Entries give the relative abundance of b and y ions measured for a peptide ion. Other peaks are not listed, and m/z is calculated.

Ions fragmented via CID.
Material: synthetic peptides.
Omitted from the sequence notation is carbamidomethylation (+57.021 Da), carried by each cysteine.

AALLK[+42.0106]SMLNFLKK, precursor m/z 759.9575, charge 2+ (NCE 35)
256.166		100 b3
275.208		60 y2
369.250		90 b4
379.217		10 b7^2
388.292		50 y3
535.360		100 y4
539.355		130 b5
575.836		150 y9^2
622.857		20 b11^2
626.387		40 b6
632.378		370 y10^2
649.403		210 y5
686.905		10 b12^2
688.920		509 y11^2
724.439		60 y12^2
870.512		60 b8
893.528		190 y7
980.560		999 y8
984.555		60 b9
1131.623		170 b10
1150.665		529 y9
1244.707		110 b11
1263.749		130 y10
1372.802		40 b12
1376.833		20 y11

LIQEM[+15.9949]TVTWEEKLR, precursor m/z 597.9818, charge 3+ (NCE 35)
227.175		50 b2
355.234		20 b3
430.735		10 y6^2
481.259		20 y7^2
581.317		70 y9^2
654.834		50 y10^2
719.356		220 y11^2
783.385		999 y12^2
839.927		40 y13^2

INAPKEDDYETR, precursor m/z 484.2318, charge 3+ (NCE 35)
228.134		160 b2
276.167		70 y2
284.640		30 y4^2
299.171		70 b3
405.209		110 y3
442.211		30 b8^2
524.319		20 b5
528.236		40 y8^2
568.273		80 y4
576.762		250 y9^2
588.264		20 b10^2
612.281		999 y10^2
669.302		509 y11^2
683.299		20 y5
883.416		10 b8

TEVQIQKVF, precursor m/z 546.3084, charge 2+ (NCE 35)
166.086		150 y1
231.098		160 b2
265.155		180 y2
330.166		60 b3
393.250		120 y3
414.235		390 b7^2
431.263		90 y7^2
458.225		110 b4
463.769		999 b8^2
521.308		120 y4
571.309		130 b5
634.392		150 y5
699.367		190 b6
762.451		100 y6
827.462		340 b7
861.519		160 y7
926.531		669 b8

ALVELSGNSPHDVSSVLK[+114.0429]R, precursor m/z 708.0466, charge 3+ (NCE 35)
284.197		80 b3
402.240		10 y6^2
413.239		120 b4
417.257		40 y2
509.288		20 y8^2
526.324		170 b5
530.341		90 y3
553.285		10 b11^2
577.817		70 y9^2
610.799		20 b12^2
613.356		170 b6
626.344		230 y10^2
629.409		40 y4
660.333		50 b13^2
669.860		130 y11^2
670.377		190 b7
716.441		30 y5
726.881		110 y12^2
747.365		70 b15^2
755.392		609 y13^2
784.420		50 b8
796.899		10 b16^2
798.908		899 y14^2
803.473		80 y6
853.441		30 b17^2
855.450		999 y15^2
871.452		40 b9
902.542		50 y7
919.971		340 y16^2
969.506		180 y17^2
974.510		40 b18^2
1017.569		40 y8
1154.628		10 y9

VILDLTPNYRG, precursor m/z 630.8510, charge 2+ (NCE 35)
213.160		90 b2
232.140		10 y2
303.653		10 y5^2
326.244		60 b3
395.204		40 y3
410.719		20 y7^2
441.271		210 b4
509.247		40 y4
524.775		320 y9^2
554.355		290 b5
581.317		90 y10^2
593.335		280 b10^2
606.299		999 y5
655.403		270 b6
707.347		669 y6
752.455		10 b7
820.431		160 y7
935.458		250 y8
1029.562		20 b9
1048.542		330 y9

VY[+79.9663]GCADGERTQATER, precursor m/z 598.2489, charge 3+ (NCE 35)
343.105		200 b2
400.127		30 b3
405.209		10 y3
431.230		50 y7^2
476.246		30 y4
495.752		10 y8^2
524.263		729 y9^2
544.697		50 b9^2
560.157		80 b4
581.776		230 y10^2
617.295		200 y11^2
631.195		20 b5
659.250		10 b11^2
697.310		100 y12^2
705.353		30 y6
725.821		999 y13^2
746.221		110 b6
809.814		10 b14^2
847.335		500 y14^2

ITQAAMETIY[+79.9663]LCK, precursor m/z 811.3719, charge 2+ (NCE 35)
307.143		70 y2
343.198		50 b3
414.235		110 b4
420.228		170 y3
439.198		10 y6^2
485.272		210 b5
503.719		40 y7^2
569.240		60 y8^2
604.758		60 y9^2
616.312		200 b6
640.277		20 y10^2
663.257		999 y4
704.306		410 y11^2
745.355		330 b7
754.830		170 y12^2
776.341		410 y5
846.403		110 b8
877.389		719 y6
959.487		200 b9
1006.432		539 y7
1137.472		969 y8
1202.516		190 b10
1208.509		589 y9
1279.546		390 y10
1315.600		100 b11
1407.605		10 y11
1475.631		120 b12

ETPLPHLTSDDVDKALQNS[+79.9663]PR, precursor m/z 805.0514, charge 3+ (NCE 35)
272.172		387 y2
328.150		20 b3
338.177		41 b6^2
341.139		20 y5^2
394.719		41 b7^2
433.200		41 y7^2
439.170		41 y3
441.234		61 b4
445.243		20 b8^2
488.759		41 b9^2
497.247		82 y8^2
538.287		41 b5
546.272		61 b10^2
553.213		122 y4
554.761		82 y9^2
604.295		122 y10^2
653.320		41 b12^2
661.809		143 y11^2
675.346		82 b6
681.272		61 y5
710.833		122 b13^2
719.322		82 y12^2
762.838		245 y13^2
774.881		102 b14^2
788.430		143 b7
813.362		61 y14^2
865.393		122 y7
866.941		102 b16^2
869.904		102 y15^2
889.478		41 b8
930.971		82 b17^2
938.433		326 y16^2
976.510		41 b9
986.960		632 y17^2
987.992		999 b18^2
993.488		41 y8
1043.502		163 y18^2
1071.491		82 b19^2
1091.537		326 b10
1108.515		41 y9
1206.564		20 b11
1207.583		20 y10

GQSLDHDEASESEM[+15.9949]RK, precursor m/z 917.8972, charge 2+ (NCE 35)
386.203		77 b4
450.249		115 y3
501.230		90 b5
579.292		26 y4
585.239		26 b11^2
599.256		38 y10^2
638.289		205 b6
666.324		256 y5
667.786		999 y11^2
693.276		128 b13^2
725.299		166 y12^2
753.316		615 b7
766.794		38 b14^2
781.841		64 y13^2
795.367		102 y6
825.357		269 y14^2
844.844		384 b15^2
882.359		512 b8
889.386		115 y15^2
953.396		359 b9
1040.428		51 b10
1082.478		563 y9
1169.471		320 b11
1197.505		218 y10
1256.503		26 b12
1334.564		333 y11
1385.545		192 b13
1449.591		38 y12
1532.581		13 b14
1562.675		13 y13